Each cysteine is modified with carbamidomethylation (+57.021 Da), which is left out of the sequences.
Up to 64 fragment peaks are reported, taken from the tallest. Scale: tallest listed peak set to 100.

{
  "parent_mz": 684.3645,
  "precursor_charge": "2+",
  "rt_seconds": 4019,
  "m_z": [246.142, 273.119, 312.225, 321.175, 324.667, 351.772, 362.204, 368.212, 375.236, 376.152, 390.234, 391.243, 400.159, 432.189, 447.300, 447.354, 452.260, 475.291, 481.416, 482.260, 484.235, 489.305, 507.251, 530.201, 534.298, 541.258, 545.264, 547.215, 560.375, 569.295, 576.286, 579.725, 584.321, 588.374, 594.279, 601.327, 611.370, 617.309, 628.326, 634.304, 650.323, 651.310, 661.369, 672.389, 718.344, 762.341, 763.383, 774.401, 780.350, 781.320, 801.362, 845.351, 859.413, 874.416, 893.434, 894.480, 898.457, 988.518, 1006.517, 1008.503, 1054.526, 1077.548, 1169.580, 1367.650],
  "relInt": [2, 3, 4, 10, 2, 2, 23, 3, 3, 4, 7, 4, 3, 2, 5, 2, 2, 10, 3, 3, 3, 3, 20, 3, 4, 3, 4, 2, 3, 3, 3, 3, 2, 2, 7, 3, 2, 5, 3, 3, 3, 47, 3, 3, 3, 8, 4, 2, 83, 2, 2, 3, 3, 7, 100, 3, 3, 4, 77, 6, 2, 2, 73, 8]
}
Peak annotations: 893.434 [y8], 780.350 [y7], 1006.517 [y9], 1169.580 [y10], 651.310 [y6], 362.204 [b3], 507.251 [y4], 321.175 [y3], 475.291 [b4], 762.341 [y7-H2O], 594.279 [y5], 390.234 [internal YLL], 988.518 [y9-H2O], 489.305 [internal VYLL], 560.375 [a5], 588.374 [b5]
First choice: VVYLLEGSWSSK, confident
PTMs: none | Theoretical neutral mass: 1366.7133 Da | Share of listed intensity explained: 76% | Backbone bonds with an ion: 8 of 11 | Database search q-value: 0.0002 | Residues the ladder does not order: S10-K12

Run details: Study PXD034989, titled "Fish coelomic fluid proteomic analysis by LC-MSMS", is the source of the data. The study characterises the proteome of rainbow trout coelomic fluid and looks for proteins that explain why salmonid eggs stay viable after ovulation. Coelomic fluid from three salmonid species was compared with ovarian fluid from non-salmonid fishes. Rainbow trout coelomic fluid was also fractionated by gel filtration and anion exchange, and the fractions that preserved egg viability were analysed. The peptides result from digestion with trypsin. The mass spectrometer was timsTOF Pro.